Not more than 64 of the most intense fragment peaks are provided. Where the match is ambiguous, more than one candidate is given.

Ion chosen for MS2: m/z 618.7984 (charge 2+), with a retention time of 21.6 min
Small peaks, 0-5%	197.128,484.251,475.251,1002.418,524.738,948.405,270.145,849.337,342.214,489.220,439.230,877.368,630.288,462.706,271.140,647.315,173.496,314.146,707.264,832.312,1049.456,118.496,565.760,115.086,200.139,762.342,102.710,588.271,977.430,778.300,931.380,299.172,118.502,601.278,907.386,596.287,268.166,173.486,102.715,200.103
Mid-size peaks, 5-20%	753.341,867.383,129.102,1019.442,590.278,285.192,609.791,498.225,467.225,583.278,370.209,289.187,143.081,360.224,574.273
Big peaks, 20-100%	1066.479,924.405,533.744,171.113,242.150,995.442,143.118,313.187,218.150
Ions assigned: y2 +KA = 218.150 | y3 +A = 289.187 | y4 +A = 360.224 | y5 +D = 475.251 | y6 +D = 590.278 | y7 +Y = 753.341 | y8 +N = 867.383 | y9 +G = 924.405 | y9++ = 462.706 | y10 +A = 995.442 | y10++ = 498.225 | y11 +A = 1066.479 | y11++ = 533.744 | y12++ +V = 583.278 | b2 +AV = 171.113 | b3 +A = 242.150 | b4 +A = 313.187 | b5 +G = 370.209 | b6 +N = 484.251 | b7 +Y = 647.315 | b8 +D = 762.342 | b9 +D = 877.368 | b10 +A = 948.405 | b11 +A = 1019.442 | b12++ +K = 574.273 | y2-H2O = 200.139 | y4-H2O = 342.214 | y9-NH3 = 907.386 | y10-H2O = 977.430 | y10-H2O++ = 489.220 | y11-NH3 = 1049.456 | y11-H2O++ = 524.738 | b6-NH3 = 467.225 | b7-NH3 = 630.288 | b10-NH3 = 931.380 | b11-NH3 = 1002.418 | b12-NH3++ = 565.760 | a2 = 143.118 | a4 = 285.192 | parent-H2O++ = 609.791 | int AA-CO = 115.086 | int AA = 143.081 | int AAG = 200.103 | int VAAG = 299.172 | int AAGN = 314.146
Suggested sequence: AVAAGNYDDAAKA, almost certain, 99%
Intensity explained: 93%
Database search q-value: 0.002
Neutral mass: 1235.582 Da
Cleavage: one end was not made by the enzyme
Order taken from the database: none

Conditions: The proteins had been digested by trypsin. Spectra were acquired by HCD fragmentation; the instrument was Orbitrap Fusion.